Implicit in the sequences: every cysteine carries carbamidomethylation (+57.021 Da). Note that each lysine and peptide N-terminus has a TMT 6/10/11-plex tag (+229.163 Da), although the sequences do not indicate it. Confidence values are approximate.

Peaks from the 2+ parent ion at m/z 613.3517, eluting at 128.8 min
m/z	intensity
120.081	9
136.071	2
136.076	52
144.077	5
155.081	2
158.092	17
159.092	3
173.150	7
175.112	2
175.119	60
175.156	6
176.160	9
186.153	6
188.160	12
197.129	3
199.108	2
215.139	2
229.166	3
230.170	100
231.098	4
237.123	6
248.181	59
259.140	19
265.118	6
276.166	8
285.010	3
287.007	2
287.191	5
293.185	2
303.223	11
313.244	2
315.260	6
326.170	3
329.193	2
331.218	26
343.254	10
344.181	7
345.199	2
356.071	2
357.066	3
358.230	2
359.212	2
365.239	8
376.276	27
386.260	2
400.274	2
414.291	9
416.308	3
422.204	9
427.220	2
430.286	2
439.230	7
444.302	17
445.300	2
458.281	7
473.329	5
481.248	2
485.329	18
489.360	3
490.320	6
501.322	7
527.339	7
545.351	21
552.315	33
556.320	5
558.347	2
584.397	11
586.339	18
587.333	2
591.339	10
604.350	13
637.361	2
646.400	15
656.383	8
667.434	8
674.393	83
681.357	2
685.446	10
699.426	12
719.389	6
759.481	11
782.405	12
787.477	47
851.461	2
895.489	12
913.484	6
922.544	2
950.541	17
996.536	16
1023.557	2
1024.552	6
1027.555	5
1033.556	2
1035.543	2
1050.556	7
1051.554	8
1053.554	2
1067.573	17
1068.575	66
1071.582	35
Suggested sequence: TLTELYTR 0.99
Mods: only the fixed ones
Monoisotopic mass: 1224.6917 Da
Precursor error: -2.3 ppm
Bonds covered: 7 of 7
Precursor neutral mass: 1224.689 Da
Matched peaks:
  230.170 tag ion
  674.393 b4
  175.119 y1
  136.076 imm(Y)
  787.477 b5
  552.315 y4
  331.218 b1
  545.351 b3
  259.140 y2-NH3
  158.092 y1-NH3
  444.302 b2
  950.541 b6
  646.400 a4
  604.350 prec-H2O^2+
  782.405 y6
  895.489 y7
  759.481 a5
  303.223 a1
  422.204 y3-NH3
  656.383 b4-H2O
  276.166 y2
  344.181 int LTE
  527.339 b3-H2O
  439.230 y3
  265.118 int YT
  237.123 int YT-CO
  231.098 int TE
  197.129 int LT-H2O
  326.170 int LTE-H2O
  416.308 a2
  215.139 int LT
  922.544 a6
  681.357 y5

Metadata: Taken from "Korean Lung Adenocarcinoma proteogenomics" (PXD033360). Organism(s): Homo sapiens. Recorded for this sample: material: lung tissue; clinical group: never-smoker lung adenocarcinoma without EGFR or ALK alteration; extract: tryptic peptides, high-pH reversed-phase fraction, global proteome; fraction: 2. Protein cleavage by trypsin. MS instrument: Q Exactive | fragmentation: HCD.